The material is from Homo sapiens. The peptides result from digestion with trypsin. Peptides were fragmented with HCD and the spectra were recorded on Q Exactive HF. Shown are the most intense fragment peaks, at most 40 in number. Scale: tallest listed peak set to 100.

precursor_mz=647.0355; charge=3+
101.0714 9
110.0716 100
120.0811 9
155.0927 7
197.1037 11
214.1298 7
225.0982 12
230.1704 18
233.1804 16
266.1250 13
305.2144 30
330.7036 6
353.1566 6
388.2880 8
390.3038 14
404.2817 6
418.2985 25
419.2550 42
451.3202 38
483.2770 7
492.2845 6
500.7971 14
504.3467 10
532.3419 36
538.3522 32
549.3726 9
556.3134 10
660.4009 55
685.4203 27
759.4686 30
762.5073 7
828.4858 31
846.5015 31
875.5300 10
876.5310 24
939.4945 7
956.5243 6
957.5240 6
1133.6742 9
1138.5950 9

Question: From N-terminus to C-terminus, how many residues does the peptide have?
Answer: The peptide has 11 residues.

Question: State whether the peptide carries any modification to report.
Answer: Yes - a TMTpro tag on the N-terminus, methylation on E8 and a TMTpro tag on K11.

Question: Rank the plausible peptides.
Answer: [+304.2071]-NIQVSHQE[+14.0157]FSK[+304.2071]
How sure: probable, 90%

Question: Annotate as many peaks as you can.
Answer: 101.0714: imm. Q | 110.0716: imm. H | 120.0811: imm. F | 197.1037: int(SH-CO) | 225.0982: int(SH) | 266.1250: int(HQ) | 305.2144: intact tag | 353.1566: int(SHQ) | 419.2550: b1 | 451.3202: y1 | 483.2770: b6-H2O²⁺ | 492.2845: b6²⁺ | 504.3467: a2 | 532.3419: b2 | 538.3522: y2 | 556.3134: b7²⁺ | 660.4009: b3 | 685.4203: y3 | 759.4686: b4 | 828.4858: y4 | 846.5015: b5